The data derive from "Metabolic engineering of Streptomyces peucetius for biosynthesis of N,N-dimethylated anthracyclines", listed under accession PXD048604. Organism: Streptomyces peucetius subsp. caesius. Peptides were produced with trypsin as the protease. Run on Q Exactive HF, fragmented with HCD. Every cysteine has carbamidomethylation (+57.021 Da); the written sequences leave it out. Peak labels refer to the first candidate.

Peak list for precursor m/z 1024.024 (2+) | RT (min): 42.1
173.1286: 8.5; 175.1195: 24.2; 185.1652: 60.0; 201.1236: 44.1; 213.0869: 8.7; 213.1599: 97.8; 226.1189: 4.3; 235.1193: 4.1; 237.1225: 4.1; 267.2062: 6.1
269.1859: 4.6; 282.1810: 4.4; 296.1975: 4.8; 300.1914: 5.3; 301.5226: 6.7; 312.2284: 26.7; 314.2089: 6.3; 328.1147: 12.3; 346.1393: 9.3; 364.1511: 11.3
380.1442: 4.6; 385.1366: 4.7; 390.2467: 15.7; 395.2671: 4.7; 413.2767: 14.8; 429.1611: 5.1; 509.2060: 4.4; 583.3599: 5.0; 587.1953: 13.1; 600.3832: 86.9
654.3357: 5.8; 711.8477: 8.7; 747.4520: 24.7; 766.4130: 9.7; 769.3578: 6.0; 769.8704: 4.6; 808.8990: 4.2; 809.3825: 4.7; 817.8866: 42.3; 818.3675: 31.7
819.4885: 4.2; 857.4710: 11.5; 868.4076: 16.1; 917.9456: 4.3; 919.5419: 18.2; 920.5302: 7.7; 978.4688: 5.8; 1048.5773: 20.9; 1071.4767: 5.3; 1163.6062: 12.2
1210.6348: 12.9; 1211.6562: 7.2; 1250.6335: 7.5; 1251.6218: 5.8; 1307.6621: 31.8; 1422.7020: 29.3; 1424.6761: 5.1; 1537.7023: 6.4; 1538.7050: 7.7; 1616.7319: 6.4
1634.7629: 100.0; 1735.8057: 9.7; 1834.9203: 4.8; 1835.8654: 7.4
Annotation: 175.1195 y1; 390.2467 y3; 600.3832 y5; 747.4520 y6; 919.5419 y8; 1048.5773 y9; 1163.6062 y10; 1250.6335 y11; 1307.6621 y12; 654.3357 y12^2; 1422.7020 y13; 711.8477 y13^2; 1537.7023 y14; 769.3578 y14^2; 1634.7629 y15; 817.8866 y15^2; 1735.8057 y16; 868.4076 y16^2; 917.9456 y17^2; 213.1599 b2; 312.2284 b3; 413.2767 b4; 583.3599 y5-NH3; 809.3825 y15-NH3^2; 395.2671 b4-H2O; 185.1652 a2; 173.1286 int. VT-CO; 201.1236 int. VT; 213.0869 int. PD; 282.1810 int. VVT-H2O; 300.1914 int. VVT; 328.1147 int. PDD; 385.1366 int. PDDG; 429.1611 int. TPDD; 587.1953 int. PDDGSD; 1538.7050 y14+i
Rank 1: IVVTPDDGSDETAFPISKR
Reliability: about even, 50%
Other contenders: LVVTPDDGSDETAFPISKR (about even, 50%)
The sequence fits with Ile and with Leu.
Observed mass: 2046.033 Da